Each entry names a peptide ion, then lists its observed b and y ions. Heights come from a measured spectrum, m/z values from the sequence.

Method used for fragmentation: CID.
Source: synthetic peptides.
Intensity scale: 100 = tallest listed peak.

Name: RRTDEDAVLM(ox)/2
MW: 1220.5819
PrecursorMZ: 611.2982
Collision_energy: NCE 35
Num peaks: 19
279.137 47 y2
313.210 13 b2
329.667 3 b5++
378.206 9 y3
387.180 92 b6++
414.257 5 b3
422.699 23 b7++
449.243 26 y4
472.233 60 b8++
528.775 100 b9++
529.284 89 b4
564.270 5 y5
658.327 6 b5
693.312 17 y6
773.354 62 b6
844.391 3 b7
909.387 2 y8
943.459 5 b8
1056.543 6 b9

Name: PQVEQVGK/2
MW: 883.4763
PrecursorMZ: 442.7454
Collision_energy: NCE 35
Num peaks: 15
147.113 3 y1
204.134 11 y2
226.119 44 b2
303.203 7 y3
325.187 11 b3
330.190 1 y6++
394.219 3 y7++
431.261 13 y4
454.230 5 b4
560.304 25 y5
582.288 5 b5
659.372 100 y6
681.357 9 b6
738.378 4 b7
787.431 17 y7

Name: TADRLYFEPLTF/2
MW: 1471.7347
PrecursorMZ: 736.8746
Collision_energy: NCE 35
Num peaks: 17
267.134 7 y2
444.220 1 b4
477.271 36 y4
547.269 3 b9++
557.304 4 b5
603.811 5 b10++
606.313 15 y5
654.335 100 b11++
686.351 1 y11++
720.367 9 b6
753.382 3 y6
867.436 19 b7
916.445 3 y7
996.479 65 b8
1029.529 1 y8
1206.615 18 b10
1307.663 1 b11

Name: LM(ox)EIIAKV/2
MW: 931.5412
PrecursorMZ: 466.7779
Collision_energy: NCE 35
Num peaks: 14
246.181 24 y2
261.127 33 b2
317.218 26 y3
390.169 21 b3
408.238 26 b7++
410.236 14 y7++
430.302 30 y4
503.253 27 b4
543.386 20 y5
616.337 21 b5
672.429 100 y6
687.375 46 b6
815.470 13 b7
819.464 12 y7

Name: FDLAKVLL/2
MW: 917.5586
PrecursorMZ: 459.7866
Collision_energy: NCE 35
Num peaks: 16
132.102 3 y1
245.186 9 y2
263.103 61 b2
328.739 6 y6++
344.254 4 y3
376.187 22 b3
386.252 1 y7++
394.239 11 b7++
447.224 11 b4
472.349 17 y4
543.386 46 y5
575.319 5 b5
656.471 100 y6
674.387 14 b6
771.497 9 y7
787.471 49 b7

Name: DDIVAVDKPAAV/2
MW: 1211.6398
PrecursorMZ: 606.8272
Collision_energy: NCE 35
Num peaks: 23
189.123 2 y2
231.061 1 b2
344.145 28 b3
357.213 19 y4
385.724 2 y8++
435.258 3 y9++
443.214 39 b4
477.251 2 b9++
485.308 18 y5
491.800 7 y10++
512.769 10 b10++
514.251 51 b5
548.288 100 b11++
600.335 29 y6
613.319 18 b6
699.404 52 y7
728.346 15 b7
770.441 73 y8
856.441 15 b8
869.509 31 y9
982.593 2 y10
1024.531 12 b10
1095.568 26 b11

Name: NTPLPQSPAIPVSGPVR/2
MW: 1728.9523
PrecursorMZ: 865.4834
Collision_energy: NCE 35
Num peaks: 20
313.151 1 b3
426.235 3 b4
515.294 3 y5
523.287 2 b5
651.346 2 b6
652.870 40 y13++
711.415 42 y7
738.378 2 b7
757.938 100 y15++
808.462 5 y16++
824.499 2 y8
992.589 19 y10
1019.552 11 b10
1079.621 9 y11
1207.679 2 y12
1215.673 2 b12
1304.732 40 y13
1417.816 1 y14
1514.869 2 y15
1555.848 1 b16

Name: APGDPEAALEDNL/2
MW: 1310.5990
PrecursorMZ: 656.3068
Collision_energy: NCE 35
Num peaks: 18
226.119 3 b3
246.145 5 y2
341.146 30 b4
361.172 11 y3
438.198 2 b5
490.214 42 y4
567.241 48 b6
603.298 39 y5
638.278 87 b7
674.336 11 y6
709.315 74 b8
745.373 11 y7
822.399 100 b9
874.415 1 y8
951.442 54 b10
971.468 19 y9
1066.469 23 b11
1180.512 21 b12